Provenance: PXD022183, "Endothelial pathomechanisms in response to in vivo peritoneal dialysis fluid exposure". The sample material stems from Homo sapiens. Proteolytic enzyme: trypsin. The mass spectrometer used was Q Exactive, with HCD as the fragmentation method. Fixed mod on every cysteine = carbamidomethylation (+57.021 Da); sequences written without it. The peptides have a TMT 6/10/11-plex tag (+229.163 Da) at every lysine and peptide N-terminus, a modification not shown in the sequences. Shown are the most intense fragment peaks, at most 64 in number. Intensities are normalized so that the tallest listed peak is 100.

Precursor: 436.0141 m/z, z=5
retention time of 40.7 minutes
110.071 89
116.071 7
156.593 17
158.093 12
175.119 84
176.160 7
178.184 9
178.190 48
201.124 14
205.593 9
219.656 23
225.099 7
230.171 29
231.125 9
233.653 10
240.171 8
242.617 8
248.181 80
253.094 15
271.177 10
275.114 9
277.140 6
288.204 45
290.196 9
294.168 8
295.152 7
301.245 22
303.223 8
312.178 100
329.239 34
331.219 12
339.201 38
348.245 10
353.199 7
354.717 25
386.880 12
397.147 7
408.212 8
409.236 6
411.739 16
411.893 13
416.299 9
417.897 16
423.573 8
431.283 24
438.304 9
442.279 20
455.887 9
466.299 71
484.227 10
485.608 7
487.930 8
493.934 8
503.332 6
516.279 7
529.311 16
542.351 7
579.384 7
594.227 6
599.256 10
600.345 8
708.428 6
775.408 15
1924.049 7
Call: VHLENM(ox)GSHDIVDGN(deam)HR
Reliability: 0.98
Mods: oxidation on M6 and deamidation on N15 | Theoretical neutral mass: 2175.0330 Da | Bond coverage: 10 of 16
Peak assignments:
110.071 89 [imm(H)]
116.071 7 [?]
156.593 17 [y2^2+]
158.093 12 [y1-NH3]
175.119 84 [y1]
176.160 7 [?]
178.184 9 [?]
178.190 48 [?]
201.124 14 [?]
205.593 9 [y3-NH3^2+]
219.656 23 [?]
225.099 7 [internal SH]
230.171 29 [intact tag]
231.125 9 [?]
233.653 10 [b2^2+]
240.171 8 [?]
242.617 8 [y4^2+]
248.181 80 [?]
253.094 15 [internal HD]
271.177 10 [?]
275.114 9 [?]
277.140 6 [?]
288.204 45 [?]
290.196 9 [b3^2+]
294.168 8 [y2-H2O]
295.152 7 [y2-NH3]
301.245 22 [a1]
303.223 8 [?]
312.178 100 [y2]
329.239 34 [b1]
331.219 12 [?]
339.201 38 [?]
348.245 10 [?]
353.199 7 [?]
354.717 25 [b4^2+]
386.880 12 [?]
397.147 7 [internal GSHD]
408.212 8 [?]
409.236 6 [?]
411.739 16 [b5^2+]
411.893 13 [?]
416.299 9 [?]
417.897 16 [?]
423.573 8 [?]
431.283 24 [?]
438.304 9 [a2]
442.279 20 [?]
455.887 9 [b10^3+]
466.299 71 [b2]
484.227 10 [y4]
485.608 7 [?]
487.930 8 [?]
493.934 8 [?]
503.332 6 [?]
516.279 7 [?]
529.311 16 [?]
542.351 7 [?]
579.384 7 [b3]
594.227 6 [?]
599.256 10 [y5]
600.345 8 [?]
708.428 6 [b4]
775.408 15 [?]
1924.049 7 [?]